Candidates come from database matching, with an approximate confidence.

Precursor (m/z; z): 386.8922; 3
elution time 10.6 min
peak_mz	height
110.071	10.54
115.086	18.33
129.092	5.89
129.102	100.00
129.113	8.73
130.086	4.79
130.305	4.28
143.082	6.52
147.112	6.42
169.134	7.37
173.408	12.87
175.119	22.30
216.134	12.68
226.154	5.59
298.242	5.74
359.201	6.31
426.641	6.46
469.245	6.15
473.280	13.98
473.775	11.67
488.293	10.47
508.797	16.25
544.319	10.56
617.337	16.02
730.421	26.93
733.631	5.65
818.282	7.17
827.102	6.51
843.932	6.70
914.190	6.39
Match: AAASKLEQGKR (99%)
PTMs: none; Calculated monoisotopic mass: 1157.6517 Da; From protein: General transcription factor IIF subunit 1 (GTF2F1, P35269); Position in protein: 403-413; Precursor neutral mass: 1157.655 Da; Residues whose order the peaks leave open: S4-K5, Q8-K10
What each peak is:
y6 730.42
y1 175.12
a2 115.09
y9²⁺ 508.80
y5 617.34
y8²⁺ 473.28
y10²⁺ 544.32
y4 488.29
imm R 129.11
b2 143.08

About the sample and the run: Taxonomy: Homo sapiens. Recorded for this sample: strain: HepG2; material: cell lysate; extract: RNA pulldown, in-gel tryptic digest. The digesting enzyme was trypsin. Spectra were acquired by HCD fragmentation; the instrument was Orbitrap Fusion.